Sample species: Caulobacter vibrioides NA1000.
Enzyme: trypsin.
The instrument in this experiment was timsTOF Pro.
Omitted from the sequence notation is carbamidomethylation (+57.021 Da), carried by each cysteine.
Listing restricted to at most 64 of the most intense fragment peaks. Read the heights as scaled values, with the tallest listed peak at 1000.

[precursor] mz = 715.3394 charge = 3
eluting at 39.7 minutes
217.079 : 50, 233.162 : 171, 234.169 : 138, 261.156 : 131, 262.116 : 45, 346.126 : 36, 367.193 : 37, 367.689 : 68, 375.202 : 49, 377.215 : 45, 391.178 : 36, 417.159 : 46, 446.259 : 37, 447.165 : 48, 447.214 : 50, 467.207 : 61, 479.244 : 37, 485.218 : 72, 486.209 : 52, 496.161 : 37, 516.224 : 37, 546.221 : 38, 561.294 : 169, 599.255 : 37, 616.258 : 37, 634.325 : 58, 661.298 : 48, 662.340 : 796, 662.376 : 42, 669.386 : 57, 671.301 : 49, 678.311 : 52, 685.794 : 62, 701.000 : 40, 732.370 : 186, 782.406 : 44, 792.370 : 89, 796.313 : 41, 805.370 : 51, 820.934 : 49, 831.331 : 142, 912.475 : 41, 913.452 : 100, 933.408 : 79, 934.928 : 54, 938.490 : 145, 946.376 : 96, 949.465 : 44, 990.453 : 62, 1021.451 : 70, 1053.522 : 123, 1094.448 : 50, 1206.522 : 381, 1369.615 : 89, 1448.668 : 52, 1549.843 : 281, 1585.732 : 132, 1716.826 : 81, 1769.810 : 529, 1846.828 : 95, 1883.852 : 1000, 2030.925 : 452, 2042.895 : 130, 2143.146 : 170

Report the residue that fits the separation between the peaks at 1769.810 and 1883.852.
It works out to 114.042, which fits asparagine (N) (residue mass 114.043).

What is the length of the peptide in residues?
Residues: 18.

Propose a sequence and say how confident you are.
LFNPSHYMTDYLTDEAVK (99%)

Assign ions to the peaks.
233.162 a2
261.156 b2
346.126 TDE internal
375.202 b3
446.259 y4
485.218 PSHY internal
561.294 y5
616.258 PSHYM internal
662.340 y6
792.370 b13^2+
933.408 y16-18^2+
938.490 y8
990.453 b8
1053.522 y9
1206.522 b10
1369.615 b11
1448.668 y12
1585.732 y13
1769.810 y15
1883.852 y16
2030.925 y17

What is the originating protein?
Arylsulfatase family protein (CCNA_01230, A0A0H3C7G1), residues 265 to 282.

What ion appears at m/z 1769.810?
m/z 1769.810 is y15: the last 15 residues (PSHYMTDYLTDEAVK), charge 1+.

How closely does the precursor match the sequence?
By calculation the m/z is 715.3383, which means an error of +1.5 ppm.